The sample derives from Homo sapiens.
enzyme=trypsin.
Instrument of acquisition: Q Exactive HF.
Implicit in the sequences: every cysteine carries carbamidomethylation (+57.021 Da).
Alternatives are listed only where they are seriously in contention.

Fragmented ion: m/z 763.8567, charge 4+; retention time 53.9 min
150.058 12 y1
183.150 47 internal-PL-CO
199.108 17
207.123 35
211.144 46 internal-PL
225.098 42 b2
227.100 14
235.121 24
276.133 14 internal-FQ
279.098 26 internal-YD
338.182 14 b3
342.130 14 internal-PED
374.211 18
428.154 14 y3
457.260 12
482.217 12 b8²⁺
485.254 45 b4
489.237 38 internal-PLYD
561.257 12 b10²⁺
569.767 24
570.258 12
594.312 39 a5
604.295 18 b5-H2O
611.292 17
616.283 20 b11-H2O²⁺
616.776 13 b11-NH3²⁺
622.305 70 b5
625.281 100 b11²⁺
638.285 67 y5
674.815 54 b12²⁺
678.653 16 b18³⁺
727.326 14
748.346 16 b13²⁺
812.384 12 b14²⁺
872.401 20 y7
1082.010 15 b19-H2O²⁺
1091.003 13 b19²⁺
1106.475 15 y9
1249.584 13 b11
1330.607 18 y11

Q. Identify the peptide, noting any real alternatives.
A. HSLFHPEDTGQVFQVSHSFPHPLYDM [99%]

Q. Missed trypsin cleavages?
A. None were missed.

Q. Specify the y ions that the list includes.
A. y1, y3, y5, y7, y9 and y11.

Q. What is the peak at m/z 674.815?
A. m/z 674.815 is labelled b12²⁺, which refers to the first 12 residues (HSLFHPEDTGQV), charge 2+.

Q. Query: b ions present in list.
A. b2, b3, b4, b5, b8, b10, b11, b12, b13, b14, b18 and b19.